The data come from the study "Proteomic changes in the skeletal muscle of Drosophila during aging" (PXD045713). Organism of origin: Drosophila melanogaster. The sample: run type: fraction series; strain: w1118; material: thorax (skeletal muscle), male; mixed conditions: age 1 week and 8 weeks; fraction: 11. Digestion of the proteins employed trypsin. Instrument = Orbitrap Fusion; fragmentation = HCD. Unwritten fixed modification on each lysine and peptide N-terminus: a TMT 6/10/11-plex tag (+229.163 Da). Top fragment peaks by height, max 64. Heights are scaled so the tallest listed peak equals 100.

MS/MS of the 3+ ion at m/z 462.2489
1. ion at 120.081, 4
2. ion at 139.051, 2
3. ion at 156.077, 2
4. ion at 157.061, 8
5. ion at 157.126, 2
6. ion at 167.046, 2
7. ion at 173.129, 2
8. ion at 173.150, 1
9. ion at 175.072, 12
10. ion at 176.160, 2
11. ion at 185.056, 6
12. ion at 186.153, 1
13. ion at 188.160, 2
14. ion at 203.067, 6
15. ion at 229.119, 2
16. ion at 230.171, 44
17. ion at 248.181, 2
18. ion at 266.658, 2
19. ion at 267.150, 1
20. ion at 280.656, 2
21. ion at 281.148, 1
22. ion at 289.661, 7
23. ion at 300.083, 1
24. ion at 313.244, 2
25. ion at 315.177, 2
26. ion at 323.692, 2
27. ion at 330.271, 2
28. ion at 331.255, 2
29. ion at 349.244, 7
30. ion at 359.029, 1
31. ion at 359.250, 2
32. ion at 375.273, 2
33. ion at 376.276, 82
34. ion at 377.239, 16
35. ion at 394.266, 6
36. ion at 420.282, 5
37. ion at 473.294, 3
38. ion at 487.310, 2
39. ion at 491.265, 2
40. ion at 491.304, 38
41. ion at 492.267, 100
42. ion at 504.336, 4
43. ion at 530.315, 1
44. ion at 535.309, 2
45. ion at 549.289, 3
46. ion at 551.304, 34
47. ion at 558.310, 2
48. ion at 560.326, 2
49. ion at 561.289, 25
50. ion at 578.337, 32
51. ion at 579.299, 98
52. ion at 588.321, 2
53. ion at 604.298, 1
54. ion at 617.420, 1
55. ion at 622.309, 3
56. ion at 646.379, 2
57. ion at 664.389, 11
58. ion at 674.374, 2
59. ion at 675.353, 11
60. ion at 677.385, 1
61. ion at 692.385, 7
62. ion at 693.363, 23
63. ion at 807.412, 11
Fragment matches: 120.081 F immonium, 175.072 int. DS-CO, 185.056 int. DS-H2O, 203.067 int. DS, 229.119 int. ID, 230.171 tag ion, 349.244 a1, 359.250 y1-NH3, 376.276 y1, 377.239 b1, 473.294 y2-H2O, 491.304 y2, 492.267 b2, 551.304 a3, 560.326 y3-H2O, 561.289 b3-H2O, 578.337 y3, 579.299 b3, 664.389 a4, 674.374 b4-H2O, 675.353 y4-H2O, 692.385 b4, 693.363 y4, 807.412 b5
Candidate: FDSIDSDK
Chance of being right: 99%
Runners-up: none
PTMs: only the fixed ones
Chemical formula: C55[13C]8H99N11[15N]2O21
Mass error: -2.8 ppm
Backbone bonds with an ion: 7 of 7
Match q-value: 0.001
Protein match: Calcium-transporting ATPase (PMCA, Q59DP9)
Location: 1084-1091
Species: Drosophila melanogaster